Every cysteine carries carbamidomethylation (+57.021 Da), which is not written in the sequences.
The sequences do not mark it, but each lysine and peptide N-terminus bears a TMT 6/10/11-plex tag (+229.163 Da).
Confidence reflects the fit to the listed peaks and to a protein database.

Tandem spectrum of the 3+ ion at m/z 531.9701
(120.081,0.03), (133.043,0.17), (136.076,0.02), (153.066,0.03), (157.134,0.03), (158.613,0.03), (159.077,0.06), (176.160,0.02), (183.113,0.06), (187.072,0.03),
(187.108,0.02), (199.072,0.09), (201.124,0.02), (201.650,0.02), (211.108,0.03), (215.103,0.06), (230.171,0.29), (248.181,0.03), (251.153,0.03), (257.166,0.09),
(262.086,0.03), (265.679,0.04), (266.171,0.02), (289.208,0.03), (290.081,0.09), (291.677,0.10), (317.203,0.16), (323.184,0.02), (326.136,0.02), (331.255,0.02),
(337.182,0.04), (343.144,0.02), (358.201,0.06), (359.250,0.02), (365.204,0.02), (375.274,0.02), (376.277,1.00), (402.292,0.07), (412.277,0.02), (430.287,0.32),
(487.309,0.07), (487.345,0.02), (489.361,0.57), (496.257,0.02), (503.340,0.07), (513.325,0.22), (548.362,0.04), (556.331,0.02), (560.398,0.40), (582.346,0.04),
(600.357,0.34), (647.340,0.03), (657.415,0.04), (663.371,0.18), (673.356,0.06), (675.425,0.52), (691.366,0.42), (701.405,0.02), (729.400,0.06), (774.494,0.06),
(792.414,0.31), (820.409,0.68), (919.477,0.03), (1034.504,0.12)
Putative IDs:
#1 SLTCEVDALK [99%]
Modified residues: only the fixed ones | Elemental formula: C63[13C]8H122N14[15N]2O22S | Monoisotopic mass: 1592.8849 Da | Mass error: +2.2 ppm | Backbone bonds with an ion: 8 of 9 | Source protein: Vimentin (Vim, P20152) | Location: 325-334 | Measured neutral mass: 1592.888 Da | Peptide ends: one end was not made by the enzyme | Order not fixed by the main ion series: T3-C4
Identified fragments: 133.043 -> C(cam) immonium | 159.077 -> DA-CO internal | 187.072 -> DA internal | 187.108 -> VD-CO internal | 215.103 -> VD internal | 230.171 -> intact tag | 262.086 -> TC internal | 289.208 -> a1 | 290.081 -> CE internal | 317.203 -> b1 | 359.250 -> y1-NH3 | 376.277 -> y1 | 402.292 -> a2 | 412.277 -> b2-H2O | 430.287 -> b2 | 489.361 -> y2 | 503.340 -> a3 | 513.325 -> b3-H2O | 560.398 -> y3 | 657.415 -> y4-H2O | 663.371 -> a4 | 673.356 -> b4-H2O | 675.425 -> y4 | 691.366 -> b4 | 774.494 -> y5 | 792.414 -> a5 | 820.409 -> b5 | 919.477 -> b6 | 1034.504 -> b7

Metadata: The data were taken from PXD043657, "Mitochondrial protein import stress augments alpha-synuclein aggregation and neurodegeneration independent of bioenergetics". The sample derives from Mus musculus. Triton X-100 insoluble spinal cord fraction, EasyPep trypsin/Lys-C digestion, TMT labelling, pooled, high-pH reversed-phase fractionation into 8 fractions, 135 min nanoLC gradient, Orbitrap Fusion Lumos, MS2 at 50k resolution. Recorded for this sample: material: spinal cord, Triton X-100 insoluble fraction; extract: 0.5% Triton X-100 insoluble fraction. Proteins were cut into peptides with trypsin. Mass spectrometer used: Orbitrap Fusion Lumos.